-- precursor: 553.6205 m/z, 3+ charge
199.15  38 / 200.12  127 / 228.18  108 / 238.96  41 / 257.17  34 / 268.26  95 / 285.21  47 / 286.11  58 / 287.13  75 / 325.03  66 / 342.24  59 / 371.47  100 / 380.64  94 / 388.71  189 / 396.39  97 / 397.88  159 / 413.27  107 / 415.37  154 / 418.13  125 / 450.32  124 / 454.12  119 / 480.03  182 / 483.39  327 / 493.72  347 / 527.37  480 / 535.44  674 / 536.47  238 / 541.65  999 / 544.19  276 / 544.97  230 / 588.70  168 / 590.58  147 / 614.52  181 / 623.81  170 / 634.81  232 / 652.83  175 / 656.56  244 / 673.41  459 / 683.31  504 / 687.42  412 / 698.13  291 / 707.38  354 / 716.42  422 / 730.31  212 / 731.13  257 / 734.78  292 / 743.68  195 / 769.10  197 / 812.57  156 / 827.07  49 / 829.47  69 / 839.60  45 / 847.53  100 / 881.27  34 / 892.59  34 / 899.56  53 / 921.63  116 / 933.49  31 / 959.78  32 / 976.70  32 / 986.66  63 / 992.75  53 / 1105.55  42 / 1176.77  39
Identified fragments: 200.12 = a(2) | 228.18 = b(2) | 268.26 = y(2) | 342.24 = b(3) | 380.64 = b(7)^2 | 397.88 = y(7)-H2O^2 | 413.27 = b(4) | 415.37 = b(8)-H2O^2 | 450.32 = y(8)^2 | 480.03 = b(9)-H2O^2 | 483.39 = y(4) | 493.72 = y(9)^2 | 588.70 = b(11)^2 | 623.81 = y(11)^2 | 673.41 = b(6) | 683.31 = y(6) | 687.42 = b(13)-H2O^2 | 716.42 = y(13)^2 | 812.57 = y(7) | 829.47 = b(8)-H2O | 847.53 = b(8) | 899.56 = y(8) | 976.70 = b(9) | 986.66 = y(9) | 1105.55 = b(10) | 1176.77 = b(11)
Proposed peptide: NINAFLSSEEATNLK[+8.0142], 99%
Precursor neutral mass: 1657.840 Da

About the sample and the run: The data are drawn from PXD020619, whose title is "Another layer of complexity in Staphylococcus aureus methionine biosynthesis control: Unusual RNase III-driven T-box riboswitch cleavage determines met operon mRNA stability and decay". This one is from Staphylococcus aureus subsp. aureus str. Newman. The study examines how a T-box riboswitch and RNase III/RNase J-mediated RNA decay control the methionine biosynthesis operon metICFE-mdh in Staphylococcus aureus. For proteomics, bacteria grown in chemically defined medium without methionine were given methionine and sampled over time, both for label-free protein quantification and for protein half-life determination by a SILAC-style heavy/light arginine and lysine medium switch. Sample conditions: strain: Newman; material: cells; medium: chemically defined medium without methionine; treatment: methionine addition after methionine deprivation; dose: 10 mM methionine. Digestion of the proteins employed trypsin. Fragment tolerance: 0.5 m/z.